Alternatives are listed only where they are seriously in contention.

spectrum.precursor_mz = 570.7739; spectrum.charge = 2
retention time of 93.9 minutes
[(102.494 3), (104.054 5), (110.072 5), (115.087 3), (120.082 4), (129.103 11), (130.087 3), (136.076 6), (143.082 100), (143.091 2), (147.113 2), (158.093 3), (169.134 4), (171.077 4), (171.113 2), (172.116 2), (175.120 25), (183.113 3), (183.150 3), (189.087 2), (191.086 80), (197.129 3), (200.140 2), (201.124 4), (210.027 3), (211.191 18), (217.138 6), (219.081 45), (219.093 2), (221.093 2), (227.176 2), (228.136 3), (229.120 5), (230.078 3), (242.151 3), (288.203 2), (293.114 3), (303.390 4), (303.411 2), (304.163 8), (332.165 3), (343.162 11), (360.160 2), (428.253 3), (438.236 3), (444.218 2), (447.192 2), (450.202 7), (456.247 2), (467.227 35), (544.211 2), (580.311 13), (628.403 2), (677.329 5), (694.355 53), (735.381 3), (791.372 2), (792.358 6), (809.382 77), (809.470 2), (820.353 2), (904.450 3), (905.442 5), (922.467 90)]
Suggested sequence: SMLDNIYER
Match confidence: high, 99%
Modified residues: none; Precursor mass error: +4.5 ppm; Order not fixed by the main ion series: S1-M2
Fragment matches:
[(102.494 3) [unassigned], (104.054 5) [immonium M], (110.072 5) [unassigned], (115.087 3) [unassigned], (120.082 4) [unassigned], (129.103 11) [unassigned], (130.087 3) [unassigned], (136.076 6) [immonium Y], (143.082 100) [unassigned], (143.091 2) [unassigned], (147.113 2) [unassigned], (158.093 3) [y1-NH3], (169.134 4) [unassigned], (171.077 4) [unassigned], (171.113 2) [unassigned], (172.116 2) [unassigned], (175.120 25) [y1], (183.113 3) [unassigned], (183.150 3) [unassigned], (189.087 2) [unassigned], (191.086 80) [a2], (197.129 3) [unassigned], (200.140 2) [int(NI-CO)], (201.124 4) [int(LD-CO)], (210.027 3) [unassigned], (211.191 18) [unassigned], (217.138 6) [unassigned], (219.081 45) [b2], (219.093 2) [unassigned], (221.093 2) [unassigned], (227.176 2) [unassigned], (228.136 3) [int(NI)], (229.120 5) [int(LD)], (230.078 3) [int(DN)], (242.151 3) [unassigned], (288.203 2) [unassigned], (293.114 3) [int(YE)], (303.390 4) [unassigned], (303.411 2) [unassigned], (304.163 8) [y2], (332.165 3) [b3], (343.162 11) [int(LDN)], (360.160 2) [int(MLD)], (428.253 3) [unassigned], (438.236 3) [unassigned], (444.218 2) [unassigned], (447.192 2) [b4], (450.202 7) [y3-NH3], (456.247 2) [int(LDNI)], (467.227 35) [y3], (544.211 2) [b5-NH3], (580.311 13) [y4], (628.403 2) [unassigned], (677.329 5) [y5-NH3], (694.355 53) [y5], (735.381 3) [unassigned], (791.372 2) [y6-H2O], (792.358 6) [y6-NH3], (809.382 77) [y6], (809.470 2) [unassigned], (820.353 2) [b7-NH3], (904.450 3) [y7-H2O], (905.442 5) [y7-NH3], (922.467 90) [y7]]

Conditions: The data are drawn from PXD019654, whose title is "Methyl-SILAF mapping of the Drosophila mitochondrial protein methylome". The sample was obtained from Drosophila melanogaster. Proteins were cut into peptides with trypsin. These are HCD spectra.